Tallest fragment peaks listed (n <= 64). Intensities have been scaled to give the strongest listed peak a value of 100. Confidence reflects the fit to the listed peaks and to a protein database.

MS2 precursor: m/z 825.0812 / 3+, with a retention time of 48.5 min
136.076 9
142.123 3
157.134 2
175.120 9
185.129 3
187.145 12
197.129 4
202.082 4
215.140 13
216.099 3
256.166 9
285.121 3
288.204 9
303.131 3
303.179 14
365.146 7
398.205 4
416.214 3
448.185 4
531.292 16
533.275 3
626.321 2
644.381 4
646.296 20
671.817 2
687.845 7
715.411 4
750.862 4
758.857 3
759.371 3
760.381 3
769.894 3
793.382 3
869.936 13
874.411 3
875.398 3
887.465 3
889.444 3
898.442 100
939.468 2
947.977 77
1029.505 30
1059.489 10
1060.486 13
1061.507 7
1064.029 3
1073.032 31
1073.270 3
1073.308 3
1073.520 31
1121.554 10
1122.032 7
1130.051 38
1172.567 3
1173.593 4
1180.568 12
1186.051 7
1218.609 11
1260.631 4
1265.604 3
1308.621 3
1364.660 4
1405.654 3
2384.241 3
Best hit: LTNSYVGSNYRPSFLQDNELR
Assignment confidence: 0.99
Mass error: +7.4 ppm; Intensity explained: 68%; Bond coverage: 13 of 20; Protein match: Basic helix-loop-helix ARNT-like protein 2 (BMAL2, Q8WYA1); Position in protein: 163-183; Protein's organism: Homo sapiens; Measured neutral mass: 2472.222 Da
Annotation:
136.076  Imm-Y
175.120  y1
187.145  a2
197.129  b2-H2O
202.082  internal-NS
215.140  b2
216.099  internal-TN
285.121  internal-TNS-H2O
288.204  y2
303.131  internal-TNS
365.146  internal-NSY
398.205  b4-H2O
416.214  b4
531.292  y4
760.381  y12-H2O^2
869.936  y14^2
887.465  y7
889.444  y15-H2O^2
898.442  y15^2
939.468  y16-NH3^2
947.977  y16^2
1029.505  y17^2
1064.029  y18-H2O^2
1073.032  y18^2
1121.554  y9
1130.051  y19^2
1180.568  y20^2
1218.609  y10

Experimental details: Biological source: Homo sapiens. The data were collected using HCD fragmentation.